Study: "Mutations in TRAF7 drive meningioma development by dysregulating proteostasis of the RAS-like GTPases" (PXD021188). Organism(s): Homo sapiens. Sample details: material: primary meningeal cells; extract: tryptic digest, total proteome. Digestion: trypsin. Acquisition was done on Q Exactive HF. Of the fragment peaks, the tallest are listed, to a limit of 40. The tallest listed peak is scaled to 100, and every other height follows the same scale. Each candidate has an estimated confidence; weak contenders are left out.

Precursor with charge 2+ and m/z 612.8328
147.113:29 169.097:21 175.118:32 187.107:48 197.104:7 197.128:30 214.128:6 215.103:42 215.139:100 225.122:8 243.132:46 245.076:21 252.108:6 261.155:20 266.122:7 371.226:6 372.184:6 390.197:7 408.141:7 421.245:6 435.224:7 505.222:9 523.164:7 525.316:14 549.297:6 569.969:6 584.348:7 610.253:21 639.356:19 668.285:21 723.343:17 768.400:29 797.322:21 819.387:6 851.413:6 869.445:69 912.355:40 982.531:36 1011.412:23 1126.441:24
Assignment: ELLTENHQLK
Certainty: confident, 99%
Mods: none | Molecular formula: C53H89N15O18 | Theoretical neutral mass: 1223.6510 Da | Explained intensity: 45% | Cleavages seen: 6 of 9 | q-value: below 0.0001 | Source protein: Optineurin (OPTN, Q96CV9) | Protein positions: 46-55 | Taxon: Homo sapiens | Measured neutral mass: 1223.651 Da
Peak labels:
147.11 y1
525.32 y4
639.36 y5
768.40 y6
869.45 y7
435.22 y7^2
982.53 y8
243.13 b2
371.23 y3-NH3
225.12 b2-H2O
819.39 b7-H2O
215.14 a2
252.11 internal NH
266.12 internal HQ
Another precursor seems to contribute: VDVDEYDENK, charge 2, m/z 613.26; its peaks: b2 215.10, y2 261.16, y3 390.20, y4 505.22, y5 668.29, y7 912.36